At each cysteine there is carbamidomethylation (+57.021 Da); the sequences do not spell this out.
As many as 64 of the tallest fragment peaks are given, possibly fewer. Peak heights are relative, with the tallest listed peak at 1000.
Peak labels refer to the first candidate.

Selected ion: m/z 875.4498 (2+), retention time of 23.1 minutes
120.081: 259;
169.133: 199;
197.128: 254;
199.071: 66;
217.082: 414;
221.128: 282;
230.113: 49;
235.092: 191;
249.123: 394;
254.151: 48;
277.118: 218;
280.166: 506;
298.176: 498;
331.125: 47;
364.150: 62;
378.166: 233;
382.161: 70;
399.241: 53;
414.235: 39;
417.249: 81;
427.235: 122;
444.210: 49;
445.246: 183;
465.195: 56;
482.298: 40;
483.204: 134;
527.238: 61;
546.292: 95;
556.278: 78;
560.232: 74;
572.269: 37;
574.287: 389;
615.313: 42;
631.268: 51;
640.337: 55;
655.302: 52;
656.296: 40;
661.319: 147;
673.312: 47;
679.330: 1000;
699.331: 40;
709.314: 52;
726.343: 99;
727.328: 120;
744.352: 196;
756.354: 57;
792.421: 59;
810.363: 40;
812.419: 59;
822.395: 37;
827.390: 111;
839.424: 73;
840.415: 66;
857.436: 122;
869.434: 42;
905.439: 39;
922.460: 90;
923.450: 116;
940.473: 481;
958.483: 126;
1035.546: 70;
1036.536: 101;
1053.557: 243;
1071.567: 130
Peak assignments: 235.09 is y2 +ES, 382.16 is y3 +F, 483.20 is y4 +T, 679.33 is y6 +PV, 792.42 is y7 +I, 414.24 is b4, 615.31 is b6 +SN, 744.35 is b7 +E, 857.44 is b8 +I, 958.48 is b9 +T, 1071.57 is b10 +I, 217.08 is y2-H2O, 364.15 is y3-H2O, 465.20 is y4-H2O, 661.32 is y6-H2O, 726.34 is b7-H2O, 727.33 is b7-NH3, 839.42 is b8-H2O, 840.42 is b8-NH3, 940.47 is b9-H2O, 1053.56 is b10-H2O, 169.13 is internal PV-CO, 197.13 is internal PV, 221.13 is internal TF-CO, 230.11 is internal TQ, 249.12 is internal TF, 277.12 is internal FE, 280.17 is internal PVT-H2O, 298.18 is internal PVT, 331.13 is internal SNE, 378.17 is internal TFE, 444.21 is internal SNEI, 445.25 is internal PVTF, 574.29 is internal PVTFE, 120.08 is Imm-F
Suggested sequence: LATQSNEITIPVTFES
ID confidence: confident
Mods: none | Chemical formula: C77H124N18O28 | Monoisotopic mass: 1748.8832 Da | Precursor mass error: +1.0 ppm | Matched intensity: 80% | Bond coverage: 9 of 15 | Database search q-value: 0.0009 | Source protein: Heat shock protein beta-1 (HSPB1, P04792) | Specificity: one end was not made by the enzyme | Order not shown by the fragments: L1-Q4, S5-N6, P11-V12, E15-S16

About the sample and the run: The sample comes from Homo sapiens. Sample details: material: sperm; extract: acid-extracted protamines, gel bands of protamine 1 and 2. Proteolysis: trypsin. The instrument in this experiment was Orbitrap Fusion Lumos.